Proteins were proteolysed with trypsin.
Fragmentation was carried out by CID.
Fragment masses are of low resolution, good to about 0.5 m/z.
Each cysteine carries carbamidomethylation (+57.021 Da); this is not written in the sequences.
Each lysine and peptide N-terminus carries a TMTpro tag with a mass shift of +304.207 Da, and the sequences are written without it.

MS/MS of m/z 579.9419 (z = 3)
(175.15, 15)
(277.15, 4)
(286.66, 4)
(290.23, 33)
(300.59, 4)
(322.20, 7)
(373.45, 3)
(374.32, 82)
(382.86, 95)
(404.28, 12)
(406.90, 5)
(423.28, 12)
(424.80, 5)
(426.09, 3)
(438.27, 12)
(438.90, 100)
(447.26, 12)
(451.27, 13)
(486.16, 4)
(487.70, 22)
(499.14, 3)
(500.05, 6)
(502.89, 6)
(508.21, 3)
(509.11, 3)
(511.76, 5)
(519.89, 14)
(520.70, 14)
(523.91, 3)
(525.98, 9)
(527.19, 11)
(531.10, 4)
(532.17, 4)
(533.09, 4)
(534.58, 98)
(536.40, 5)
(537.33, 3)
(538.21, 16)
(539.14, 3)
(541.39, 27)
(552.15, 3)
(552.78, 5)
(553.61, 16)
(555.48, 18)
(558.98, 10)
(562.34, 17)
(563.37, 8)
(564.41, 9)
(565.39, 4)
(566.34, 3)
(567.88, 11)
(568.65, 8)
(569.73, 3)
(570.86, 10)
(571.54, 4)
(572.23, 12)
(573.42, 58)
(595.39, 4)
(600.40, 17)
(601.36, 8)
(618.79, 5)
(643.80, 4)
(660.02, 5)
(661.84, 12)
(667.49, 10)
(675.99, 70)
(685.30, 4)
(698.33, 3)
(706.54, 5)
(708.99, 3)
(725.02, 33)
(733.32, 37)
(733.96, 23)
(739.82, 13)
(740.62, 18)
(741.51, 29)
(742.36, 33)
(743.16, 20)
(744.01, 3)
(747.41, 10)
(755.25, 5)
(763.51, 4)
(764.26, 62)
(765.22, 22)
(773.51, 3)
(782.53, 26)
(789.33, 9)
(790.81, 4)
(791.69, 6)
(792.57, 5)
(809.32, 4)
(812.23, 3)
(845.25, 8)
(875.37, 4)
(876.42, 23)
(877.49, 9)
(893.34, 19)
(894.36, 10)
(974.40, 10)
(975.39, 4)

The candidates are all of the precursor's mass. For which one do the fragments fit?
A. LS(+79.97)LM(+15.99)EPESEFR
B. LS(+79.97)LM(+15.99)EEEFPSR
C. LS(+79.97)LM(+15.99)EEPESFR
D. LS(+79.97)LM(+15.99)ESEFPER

A, LS(+79.97)LM(+15.99)EPESEFR. Count of matched b and y ions: 13 for A, 9 for B, 11 for C and 9 for D.

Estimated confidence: very high, 99%
Fragment assignments: 175.15 (y1), 322.20 (y2), 382.86 (y6++), 438.90 (b5-H3PO4++), 447.26 (y7++), 451.27 (y3), 487.70 (b5++ or b6-H3PO4++), 520.70 (y8++), 538.21 (y4), 539.14 (y4 isotope), 595.39 (b8-H3PO4++), 600.40 (b3-H3PO4), 601.36 (b3-H3PO4 isotope), 667.49 (y5), 698.33 (b3), 733.32 (b10-H3PO4++), 764.26 (y6), 765.22 (y6 isotope), 782.53 (b10++), 845.25 (b4), 876.42 (b5-H3PO4 or y7-NH3), 893.34 (y7), 894.36 (y7 isotope), 974.40 (b5), 975.39 (b5 isotope)